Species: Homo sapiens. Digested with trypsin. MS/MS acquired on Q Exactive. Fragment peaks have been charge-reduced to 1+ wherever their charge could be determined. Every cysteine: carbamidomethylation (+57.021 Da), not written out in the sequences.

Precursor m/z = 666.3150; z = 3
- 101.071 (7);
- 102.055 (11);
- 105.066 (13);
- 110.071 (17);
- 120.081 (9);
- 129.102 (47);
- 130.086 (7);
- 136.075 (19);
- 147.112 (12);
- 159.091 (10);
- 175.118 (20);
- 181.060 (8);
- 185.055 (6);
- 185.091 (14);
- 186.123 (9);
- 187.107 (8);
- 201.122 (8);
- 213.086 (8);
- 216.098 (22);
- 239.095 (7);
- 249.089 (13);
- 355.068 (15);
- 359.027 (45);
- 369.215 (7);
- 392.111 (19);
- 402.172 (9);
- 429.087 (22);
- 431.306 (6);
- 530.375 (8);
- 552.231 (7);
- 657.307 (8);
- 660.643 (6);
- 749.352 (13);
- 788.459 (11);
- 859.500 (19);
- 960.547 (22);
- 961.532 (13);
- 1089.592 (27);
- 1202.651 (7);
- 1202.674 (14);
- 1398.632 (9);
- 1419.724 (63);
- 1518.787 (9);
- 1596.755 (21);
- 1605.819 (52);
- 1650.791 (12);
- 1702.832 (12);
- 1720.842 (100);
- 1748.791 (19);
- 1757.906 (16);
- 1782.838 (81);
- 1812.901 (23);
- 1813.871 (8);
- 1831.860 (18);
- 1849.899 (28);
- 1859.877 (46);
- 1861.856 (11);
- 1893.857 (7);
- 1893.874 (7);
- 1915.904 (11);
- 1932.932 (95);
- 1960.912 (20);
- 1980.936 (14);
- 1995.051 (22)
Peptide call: M[Oxidation]EDSVGCLETAEEVKRK
ID confidence: 99%
Mods: oxidation on M1 | Formula: C80H137N23O32S2 | Calculated monoisotopic mass: 1995.9241 Da | Explained intensity: 41% | Bond coverage: 13 of 16 | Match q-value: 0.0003 | Source protein: Myosin-9 (MYH9, P35579) | Taxon: Homo sapiens | Stretches of unproven order: G6-C7, K15-R16
Ion assignments:
102.055,immonium E
129.102,y1-H2O
130.086,y1-NH3
147.112,y1
213.086,b2-CH4SO
249.089,a2
392.111,b3
431.306,y3
530.375,y4
660.643,prec-NH3+++
788.459,y6
859.500,y7
960.547,y8
1089.592,y9
1202.674,y10
1419.724,y12
1518.787,y13
1605.819,y14
1702.832,y15-H2O
1720.842,y15
1831.860,y16-H2O
1849.899,y16